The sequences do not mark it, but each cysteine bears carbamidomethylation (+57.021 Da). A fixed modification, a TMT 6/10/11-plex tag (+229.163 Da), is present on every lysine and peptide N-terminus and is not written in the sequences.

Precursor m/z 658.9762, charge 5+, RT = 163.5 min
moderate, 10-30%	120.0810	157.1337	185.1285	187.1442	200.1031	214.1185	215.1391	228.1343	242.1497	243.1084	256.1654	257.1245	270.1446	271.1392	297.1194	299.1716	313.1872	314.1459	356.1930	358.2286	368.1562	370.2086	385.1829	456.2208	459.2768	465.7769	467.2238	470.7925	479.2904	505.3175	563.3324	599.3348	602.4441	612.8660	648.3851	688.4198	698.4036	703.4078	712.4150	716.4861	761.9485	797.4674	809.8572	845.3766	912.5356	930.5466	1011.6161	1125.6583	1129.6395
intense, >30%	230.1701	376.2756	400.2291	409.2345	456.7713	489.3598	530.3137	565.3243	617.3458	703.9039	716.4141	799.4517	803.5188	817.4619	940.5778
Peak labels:
376.2756,y1 +K
489.3598,y2 +L
602.4441,y3 +I
716.4861,y4 +N
803.5188,y5 +S
940.5778,y6 +H
470.7925,y6^2+
1011.6161,y7 +A
1125.6583,y8 +N
563.3324,y8^2+
612.8660,y9^2+ +V
648.3851,y10^2+ +A
712.4150,y11^2+ +Q
761.9485,y12^2+ +V
797.4674,y13^2+ +A
358.2286,b1 +Q
459.2768,b2 +T
530.3137,b3 +A
617.3458,b4 +S
716.4141,b5 +V
817.4619,b6 +T
930.5466,b7 +L
1129.6395,b9 +QA
703.4078,y11-18^2+
703.9039,y11-17^2+
599.3348,b4-18
698.4036,b5-18
799.4517,b6-18
912.5356,b7-18
688.4198,a5
157.1337,int(AI-28)
185.1285,int(AI)
187.1442,int(TL-28)
200.1031,int(QA)
214.1185,int(VN)
215.1391,int(TL)
228.1343,int(VQ)
242.1497,int(LQ)
243.1084,int(QN)
256.1654,int(AIA)
257.1245,int(NAA)
271.1392,int(AAQ)
299.1716,int(AVQ)
313.1872,int(LQA)
314.1459,int(AQN)
356.1930,int(NAAV)
370.2086,int(AAVQ)
385.1829,int(AAQN)
230.1701,intact tag
Match: QTASVTLQAIAAQNAAVQAVNAHSNILK - 99%
Theoretical neutral mass: 3289.8512 Da
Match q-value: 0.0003

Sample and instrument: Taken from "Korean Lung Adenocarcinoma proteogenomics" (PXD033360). The origin of the sample is Homo sapiens. Conditions of this sample: material: lung tissue; clinical group: never-smoker lung adenocarcinoma without EGFR or ALK alteration; extract: tryptic peptides, high-pH reversed-phase fraction, global proteome; fraction: 18. Proteolysis: trypsin. Spectra were recorded on Q Exactive using HCD fragmentation.